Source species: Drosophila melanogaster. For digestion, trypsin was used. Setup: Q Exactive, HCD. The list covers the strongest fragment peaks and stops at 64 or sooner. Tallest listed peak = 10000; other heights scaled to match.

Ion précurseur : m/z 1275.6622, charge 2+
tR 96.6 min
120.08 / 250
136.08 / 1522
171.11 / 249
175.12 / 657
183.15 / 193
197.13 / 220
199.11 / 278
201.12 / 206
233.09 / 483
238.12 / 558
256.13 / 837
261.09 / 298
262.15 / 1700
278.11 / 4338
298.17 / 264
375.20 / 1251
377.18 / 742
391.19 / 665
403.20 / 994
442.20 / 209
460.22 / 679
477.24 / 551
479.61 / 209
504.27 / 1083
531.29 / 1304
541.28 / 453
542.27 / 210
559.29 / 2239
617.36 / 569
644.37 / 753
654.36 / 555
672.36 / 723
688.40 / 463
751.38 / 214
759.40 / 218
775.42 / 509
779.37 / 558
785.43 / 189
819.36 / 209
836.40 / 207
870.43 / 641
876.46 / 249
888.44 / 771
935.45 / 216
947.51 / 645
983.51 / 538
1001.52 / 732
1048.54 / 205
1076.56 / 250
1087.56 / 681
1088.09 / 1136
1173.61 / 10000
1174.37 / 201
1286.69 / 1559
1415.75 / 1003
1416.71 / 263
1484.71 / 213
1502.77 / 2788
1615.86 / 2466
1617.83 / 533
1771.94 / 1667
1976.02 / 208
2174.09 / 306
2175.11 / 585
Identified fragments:
| m/z | ion |
|---|---|
| 175.12 | y1 |
| 262.15 | y2 |
| 391.19 | y3 |
| 504.27 | y4 |
| 617.36 | y5 |
| 688.40 | y6 |
| 775.42 | y7 |
| 876.46 | y8 |
| 947.51 | y9 |
| 1076.56 | y10 |
| 1173.61 | y11 |
| 1286.69 | y12 |
| 1415.75 | y13 |
| 1502.77 | y14 |
| 1615.86 | y15 |
| 1771.94 | y17 |
| 1976.02 | y19 |
| 2174.09 | y21 |
| 1087.56 | y21++ |
| 278.11 | b2 |
| 377.18 | b3 |
| 779.37 | b7 |
| 836.40 | b8 |
| 935.45 | b9 |
| 1048.54 | b10 |
| 261.09 | b2-NH3 |
| 819.36 | b8-NH3 |
| 751.38 | a7 |
| 171.11 | int(PT-CO) |
| 197.13 | int(VP) |
| 199.11 | int(PT) |
| 201.12 | int(LS) |
| 238.12 | int(PTG-H2O) |
| 256.13 | int(PTG) |
| 298.17 | int(VPT) |
| 403.20 | int(PTGF) |
| 460.22 | int(PTGFG) |
| 559.29 | int(PTGFGV) |
| 120.08 | imm. F |
| 136.08 | imm. Y |
| 2175.11 | y21 isotope |
Top candidate: YNVPTGFGVLSEIPEATSAILESR
Probability correct: 0.99
Monoisotopic mass: 2549.3013 Da
Explained intensity: 78%
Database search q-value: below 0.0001
Protein's organism: Drosophila melanogaster
Order not shown by the fragments: Y1-N2, P4-T5, G6-F7